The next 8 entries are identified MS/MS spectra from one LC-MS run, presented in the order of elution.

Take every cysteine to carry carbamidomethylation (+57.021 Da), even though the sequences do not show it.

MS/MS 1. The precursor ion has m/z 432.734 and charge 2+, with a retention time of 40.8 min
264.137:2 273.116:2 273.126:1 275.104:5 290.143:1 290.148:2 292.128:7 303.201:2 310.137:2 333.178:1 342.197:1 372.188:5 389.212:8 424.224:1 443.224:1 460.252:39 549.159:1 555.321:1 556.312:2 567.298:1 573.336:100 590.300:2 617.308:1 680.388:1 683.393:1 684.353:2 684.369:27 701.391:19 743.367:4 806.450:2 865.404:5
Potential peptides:
1. YQLAVDR (near certain, 99%)
Bond coverage: 5 of 6
Fragment matches: 573.34 (y_5) | 460.25 (y_4) | 684.37 (y_6-17) | 701.39 (y_6) | 389.21 (y_3) | 292.13 (b_2) | 275.10 (b_2-17) | 372.19 (y_3-17) | 273.12 (y_2-17) | 264.14 (a_2) | 290.15 (y_2) | 556.31 (y_5-17) | 443.22 (y_4-17) | 342.20 (y_6-18^2+) | 683.39 (y_6-18) | 424.22 (precursor-17^2+) | 555.32 (y_5-18)

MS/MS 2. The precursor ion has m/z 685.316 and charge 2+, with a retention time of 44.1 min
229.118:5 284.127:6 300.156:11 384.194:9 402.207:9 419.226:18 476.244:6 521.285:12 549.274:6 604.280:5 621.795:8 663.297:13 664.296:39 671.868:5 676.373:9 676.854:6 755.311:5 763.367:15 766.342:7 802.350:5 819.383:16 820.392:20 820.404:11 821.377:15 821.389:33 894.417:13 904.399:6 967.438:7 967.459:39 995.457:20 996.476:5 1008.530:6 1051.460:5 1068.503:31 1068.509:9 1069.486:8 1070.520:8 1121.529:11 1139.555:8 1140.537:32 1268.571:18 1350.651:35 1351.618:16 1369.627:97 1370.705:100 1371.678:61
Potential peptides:
1. TCITGAHYFDGK (very likely, 90%)
Bond coverage: 6 of 11
Fragment matches: 1369.63 (precursor) | 995.46 (y_9) | 1268.57 (y_11) | 819.38 (y_7-18) | 894.42 (y_8) | 766.34 (y_6) | 904.40 (b_8) | 1051.46 (b_9) | 604.28 (b_6)

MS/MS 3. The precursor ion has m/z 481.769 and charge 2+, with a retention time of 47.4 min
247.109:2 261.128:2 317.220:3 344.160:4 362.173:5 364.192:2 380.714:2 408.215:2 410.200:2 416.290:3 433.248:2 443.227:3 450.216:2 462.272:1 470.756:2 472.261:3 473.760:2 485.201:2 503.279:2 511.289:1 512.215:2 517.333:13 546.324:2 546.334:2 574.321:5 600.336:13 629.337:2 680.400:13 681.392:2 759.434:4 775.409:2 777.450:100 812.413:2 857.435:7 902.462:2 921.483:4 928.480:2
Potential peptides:
1. ANPYTVLGK (near certain, 99%)
Bond coverage: 5 of 8
Fragment matches: 777.45 (y_7) | 680.40 (y_6) | 517.33 (y_5) | 362.17 (internal PYT) | 344.16 (internal PYT-18) | 759.43 (y_7-18) | 317.22 (y_3) | 416.29 (y_4) | 380.71 (y_7-17^2+)

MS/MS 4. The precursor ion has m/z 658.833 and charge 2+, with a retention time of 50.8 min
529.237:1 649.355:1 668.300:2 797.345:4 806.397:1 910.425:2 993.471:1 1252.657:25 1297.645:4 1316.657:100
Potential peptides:
1. (pyro)-QVGREDELM(ox)IK (very likely, 90%)
Bond coverage: 4 of 10
Protein match: Phage protein (A0A6M4B7D8)
Fragment matches: 1316.66 (precursor) | 797.35 (b_7) | 910.43 (b_8) | 668.30 (b_6) | 993.47 (b_9-64) | 649.36 (y_5) | 529.24 (b_9^2+)

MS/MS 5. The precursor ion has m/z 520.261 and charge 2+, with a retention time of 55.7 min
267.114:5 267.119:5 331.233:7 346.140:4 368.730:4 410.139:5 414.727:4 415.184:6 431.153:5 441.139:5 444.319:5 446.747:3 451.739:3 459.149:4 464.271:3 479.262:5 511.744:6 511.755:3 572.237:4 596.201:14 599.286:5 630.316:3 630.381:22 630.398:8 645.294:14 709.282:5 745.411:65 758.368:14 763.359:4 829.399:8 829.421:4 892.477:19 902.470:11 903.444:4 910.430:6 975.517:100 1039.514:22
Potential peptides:
1. M(ox)FDGELIAK (near certain, 99%)
Bond coverage: 5 of 8
Protein match: Phage protein (A0A6M4B7G0)
Fragment matches: 745.41 (y_7) | 630.38 (y_6) | 1039.51 (precursor) | 892.48 (y_8) | 596.20 (b_5) | 758.37 (b_7-64) | 331.23 (y_3) | 415.18 (internal DGEL) | 511.74 (precursor-17^2+) | 444.32 (y_4) | 410.14 (b_3) | 267.11 (a_2) | 709.28 (b_6) | 346.14 (b_3-64) | 446.75 (y_8^2+)

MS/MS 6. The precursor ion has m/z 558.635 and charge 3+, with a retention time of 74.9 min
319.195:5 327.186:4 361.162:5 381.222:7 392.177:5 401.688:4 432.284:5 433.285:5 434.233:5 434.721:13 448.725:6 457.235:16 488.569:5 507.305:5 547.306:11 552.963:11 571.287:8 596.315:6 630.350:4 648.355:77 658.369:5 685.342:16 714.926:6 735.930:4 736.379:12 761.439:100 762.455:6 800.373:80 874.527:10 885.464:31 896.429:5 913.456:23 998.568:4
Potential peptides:
1. GM(ox)RPLNDIITDLATK (near certain, 99%)
Bond coverage: 8 of 14
Protein match: Internal (Core) protein (A0A6M4B765)
Fragment matches: 761.44 (y_7) | 800.37 (b_7) | 648.36 (y_6) | 885.46 (a_8) | 913.46 (b_8) | 457.24 (b_8^2+) | 685.34 (b_6) | 547.31 (y_5) | 552.96 (precursor-17^3+) | 874.53 (y_8) | 381.22 (y_7^2+) | 448.73 (b_8-17^2+) | 361.16 (b_3) | 319.20 (y_3) | 896.43 (b_8-17) | 392.18 (b_7-17^2+) | 507.31 (b_5-64) | 432.28 (y_4) | 630.35 (y_6-18)

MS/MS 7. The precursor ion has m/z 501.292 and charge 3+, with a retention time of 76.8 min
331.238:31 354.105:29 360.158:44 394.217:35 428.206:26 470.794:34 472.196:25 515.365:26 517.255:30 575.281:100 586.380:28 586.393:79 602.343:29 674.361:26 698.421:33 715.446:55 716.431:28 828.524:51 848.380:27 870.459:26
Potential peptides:
1. SKPDFVLEAAILAK (near certain, 99%)
Bond coverage: 7 of 13
Fragment matches: 575.28 (b_5) | 586.39 (y_6) | 715.45 (y_7) | 828.52 (y_8) | 360.16 (internal PDF) | 394.22 (b_7^2+) | 698.42 (y_7-17) | 331.24 (y_3) | 428.21 (b_4) | 515.37 (y_5) | 674.36 (b_6)

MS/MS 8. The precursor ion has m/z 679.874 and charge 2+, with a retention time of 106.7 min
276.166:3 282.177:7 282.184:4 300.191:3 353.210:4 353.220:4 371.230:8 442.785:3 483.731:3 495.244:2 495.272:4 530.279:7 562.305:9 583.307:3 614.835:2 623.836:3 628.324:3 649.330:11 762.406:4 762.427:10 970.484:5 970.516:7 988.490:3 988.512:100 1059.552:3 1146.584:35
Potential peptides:
1. IVSAPELSGVQMK (near certain, 99%)
Bond coverage: 6 of 12
Protein match: Capsid and scaffold protein (A0A6M4B771)
Fragment matches: 988.51 (y_9) | 1146.58 (y_11) | 649.33 (y_6) | 762.43 (y_7) | 562.31 (y_5) | 371.23 (b_4) | 530.28 (y_10^2+) | 970.52 (y_9-18) | 353.22 (b_4-18) | 282.18 (b_3-18) | 583.31 (internal PELSGV) | 1059.55 (y_10) | 300.19 (b_3)

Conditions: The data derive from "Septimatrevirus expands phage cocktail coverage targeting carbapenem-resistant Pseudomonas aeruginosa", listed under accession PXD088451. Protein cleavage by trypsin. The spectra were recorded on timsTOF HT.